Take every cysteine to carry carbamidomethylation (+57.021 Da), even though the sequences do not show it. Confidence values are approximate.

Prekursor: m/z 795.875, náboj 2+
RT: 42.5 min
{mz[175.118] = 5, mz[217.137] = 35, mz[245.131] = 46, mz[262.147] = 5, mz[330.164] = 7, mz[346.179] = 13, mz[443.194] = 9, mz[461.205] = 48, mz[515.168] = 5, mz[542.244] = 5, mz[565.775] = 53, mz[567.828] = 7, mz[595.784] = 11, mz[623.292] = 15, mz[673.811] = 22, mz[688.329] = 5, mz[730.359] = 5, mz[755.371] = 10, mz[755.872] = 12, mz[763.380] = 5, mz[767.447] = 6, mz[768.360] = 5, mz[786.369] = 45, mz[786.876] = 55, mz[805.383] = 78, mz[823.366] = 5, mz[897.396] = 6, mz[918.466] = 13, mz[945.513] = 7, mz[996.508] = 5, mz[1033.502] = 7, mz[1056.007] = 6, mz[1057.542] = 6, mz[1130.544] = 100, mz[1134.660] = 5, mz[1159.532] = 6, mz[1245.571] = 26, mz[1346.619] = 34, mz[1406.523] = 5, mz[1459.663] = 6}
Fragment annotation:
175.118	y1
805.383	y6
918.466	y7
1033.502	y8
1130.544	y9
565.775	y9++
1245.571	y10
623.292	y10++
1346.619	y11
673.811	y11++
730.359	y12++
245.131	b2
346.179	b3
461.205	b4
786.369	b7
443.194	b4-H2O
768.360	b7-H2O
217.137	a2
786.876	precursor-H2O++
330.164	int. LTD
Top candidate: MLTDPDLPQEFER (secure)
Modifications: none; Precursor neutral mass: 1589.735 Da

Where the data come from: Tandem mass spectra were obtained by HCD. The sample consists of synthetic peptides.